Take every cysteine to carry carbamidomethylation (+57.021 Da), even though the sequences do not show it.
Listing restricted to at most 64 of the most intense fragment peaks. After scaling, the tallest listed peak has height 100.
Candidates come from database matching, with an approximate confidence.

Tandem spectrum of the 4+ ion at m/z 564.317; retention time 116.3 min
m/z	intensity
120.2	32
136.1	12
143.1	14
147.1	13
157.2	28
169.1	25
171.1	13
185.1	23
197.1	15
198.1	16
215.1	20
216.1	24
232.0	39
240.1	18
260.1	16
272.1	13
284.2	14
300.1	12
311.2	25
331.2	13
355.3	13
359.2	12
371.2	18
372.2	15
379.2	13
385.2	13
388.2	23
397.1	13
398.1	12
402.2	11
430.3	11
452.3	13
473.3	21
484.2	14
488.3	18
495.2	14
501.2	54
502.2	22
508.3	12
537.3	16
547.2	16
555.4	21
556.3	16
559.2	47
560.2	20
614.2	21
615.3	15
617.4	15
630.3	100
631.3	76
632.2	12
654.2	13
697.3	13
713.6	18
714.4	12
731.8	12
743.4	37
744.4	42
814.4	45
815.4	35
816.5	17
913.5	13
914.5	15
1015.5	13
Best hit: ACVGIITNPVNTTVAIAAEVLK
P(correct): 99%
PTMs: only the fixed ones; Monoisotopic mass: 2253.2403 Da; Bond coverage: 15 of 21; Precursor neutral mass: 2253.239 Da; Stretches of unproven order: A1-C2, T7-N8, P9-T13
Interpreted peaks: 147.1 y1, 232.0 b2, 260.1 y2, 331.2 b3, 359.2 y3, 388.2 b4, 473.3 a5, 488.3 y4, 501.2 b5, 502.2 b5 iso1, 559.2 y5, 560.2 y5 iso1, 614.2 b6, 630.3 y6, 697.3 b7-H2O, 713.6 y14²⁺, 743.4 y7, 814.4 y8, 913.5 y9

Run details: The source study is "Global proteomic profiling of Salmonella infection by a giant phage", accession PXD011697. Species sampled: Salmonella phage SPN3US. Sample details: material: cells; medium: M9CA medium with glucose. Digested with trypsin. The peptides were measured on Orbitrap Fusion Lumos. Fragments were measured at unit resolution, so match them within 0.5 m/z.